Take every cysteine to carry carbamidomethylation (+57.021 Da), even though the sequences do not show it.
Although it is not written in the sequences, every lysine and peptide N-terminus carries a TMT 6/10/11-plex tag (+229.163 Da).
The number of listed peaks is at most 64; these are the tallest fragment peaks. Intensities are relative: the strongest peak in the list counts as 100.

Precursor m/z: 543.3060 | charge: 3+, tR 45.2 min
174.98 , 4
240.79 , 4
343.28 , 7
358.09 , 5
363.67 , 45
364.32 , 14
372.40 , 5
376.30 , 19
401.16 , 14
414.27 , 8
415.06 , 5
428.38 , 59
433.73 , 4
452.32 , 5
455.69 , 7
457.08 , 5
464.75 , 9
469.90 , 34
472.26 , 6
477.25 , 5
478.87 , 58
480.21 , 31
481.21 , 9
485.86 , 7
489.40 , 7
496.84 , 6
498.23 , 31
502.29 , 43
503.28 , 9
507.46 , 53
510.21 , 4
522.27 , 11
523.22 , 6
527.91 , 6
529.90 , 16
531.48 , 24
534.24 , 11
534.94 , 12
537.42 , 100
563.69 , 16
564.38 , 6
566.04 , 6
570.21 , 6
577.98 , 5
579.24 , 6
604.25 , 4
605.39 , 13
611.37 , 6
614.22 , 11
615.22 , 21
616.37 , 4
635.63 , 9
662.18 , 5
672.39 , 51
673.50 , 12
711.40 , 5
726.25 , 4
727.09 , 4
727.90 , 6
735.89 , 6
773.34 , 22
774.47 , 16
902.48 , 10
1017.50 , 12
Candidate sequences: {"IHMDETGLTILR": 0.99}
Precursor mass error: -0.3 ppm | Matched intensity: 70% | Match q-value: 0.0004 | Source protein: Protein unc-13 homolog B (UNC13B, O14795) | Neutral mass: 1626.896 Da
Peak labels: y1 (174.98), b1 (343.28), b4++ (363.67), y3 (401.16), b5++ (428.38), b6-H2O++ (469.90), b6++ (478.87), b2 (480.21), b2 13C (481.21), b7-H2O++ (498.23), y4 (502.29), y4 13C (503.28), b7++ (507.46), precursor-H2O+++ (537.42), b8++ (563.69), b9-H2O++ (605.39), b3 (611.37), b9++ (614.22), y5 (615.22), y5 13C (616.37), y6 (672.39), y6 13C (673.50), b4 (726.25), y7 (773.34), y8 (902.48), y9 (1017.50)

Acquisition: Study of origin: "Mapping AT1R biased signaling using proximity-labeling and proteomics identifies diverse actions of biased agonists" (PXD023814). Source organism: Homo sapiens. Experimental condition: material: cells (streptavidin-enriched proximity-labeled proteins); genotype: doxycycline-inducible AT1R-APEX overexpression; extract: biotin-streptavidin enrichment; method: TMT multiplexed labeling, Orbitrap. Protein cleavage by trypsin. Which fragmentation method? CID. MS2 resolution: low (0.5 m/z tolerance).